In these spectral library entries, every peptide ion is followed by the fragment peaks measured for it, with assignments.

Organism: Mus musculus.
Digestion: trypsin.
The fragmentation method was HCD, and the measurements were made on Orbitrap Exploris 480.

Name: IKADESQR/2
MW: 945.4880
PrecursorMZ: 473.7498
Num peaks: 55
110.071 7
116.016 1
129.102 100
130.087 3
147.113 5
155.118 2
158.093 1 y_1-NH3
175.119 7 y_1
183.113 1
187.071 1 internal AD
197.165 1
199.108 1
200.139 2 internal KA
207.088 1
209.103 1
225.160 1 b_2-NH3
227.102 2
227.802 1
228.134 3
235.082 6
242.186 4 b_2
252.109 5
286.152 2 y_2-NH3
313.224 2 b_3
352.147 1
362.238 1
372.187 1
373.180 2 y_3-NH3
374.169 2
390.208 6 y_3
408.696 8 y_7-NH3^2+
416.195 5
417.209 25 y_7^2+
421.189 2
447.186 2
455.700 2
456.192 5
464.701 2
465.219 1
491.282 1
501.245 1 y_4-H2O
508.261 1
519.252 18 y_4
521.239 2
584.265 1
634.279 16 y_5
687.305 1 y_6-H2O
688.288 2 y_6-NH3
693.323 2
694.325 6
705.315 81 y_6
715.304 1
747.334 5
816.390 1 y_7-NH3
833.410 11 y_7
Match confidence: 0.99

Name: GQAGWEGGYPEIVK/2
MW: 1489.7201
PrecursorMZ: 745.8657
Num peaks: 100
110.071 14
113.071 15
120.081 10
129.066 21 internal AG
129.102 28 y_1-H2O
130.065 13
130.086 17 y_1-NH3
131.118 8
132.081 7
133.043 13
136.075 18 imm(Y)
141.065 8
147.113 38 y_1
152.034 7
159.091 54 imm(W)
161.074 12
169.061 35 b_2-NH3
170.061 8
175.119 17
183.113 14
186.087 96 b_2
187.088 14
187.144 8
189.069 10
198.087 11
200.139 8
201.123 19
215.139 9
216.112 9 internal GW-CO
227.102 27 internal PE
228.134 7
240.098 7 b_3-NH3
242.150 11
243.108 8
244.109 48 internal GW
244.165 10
246.181 17 y_2
257.124 23 b_3
261.156 18
269.124 7
284.124 7
288.134 7 internal WE-CO
297.119 20 b_4-NH3
299.102 7
301.114 8
314.143 8 b_4
315.145 14 internal AGW
316.128 23 internal WE
327.142 10
331.234 7
333.183 9
339.167 13
340.187 33 internal PEI
357.188 14
359.265 15 y_3
371.205 11
372.189 17
389.212 12
398.181 13
408.192 12
426.194 8
429.210 7
430.229 59
439.256 17 internal PEIV
446.263 9
455.204 17
472.232 15 a_5
483.194 7 b_5-NH3
500.225 14 b_5
502.299 12
504.208 9
585.360 100 y_5
590.260 19
617.292 11
623.312 8
716.368 7
718.346 7
721.294 11
727.418 8
728.386 18
748.425 11 y_6
778.321 46
805.448 15 y_7
834.399 12
862.466 91 y_8
885.451 8
891.404 38
935.450 30
949.447 9
973.505 16 y_9-H2O
991.509 67 y_9
998.537 9
1004.487 10
1048.537 10
1061.510 23
1135.567 23
1177.585 15 y_10
1234.611 31 y_11
1263.628 7
1305.646 23 y_12
Match confidence: 0.99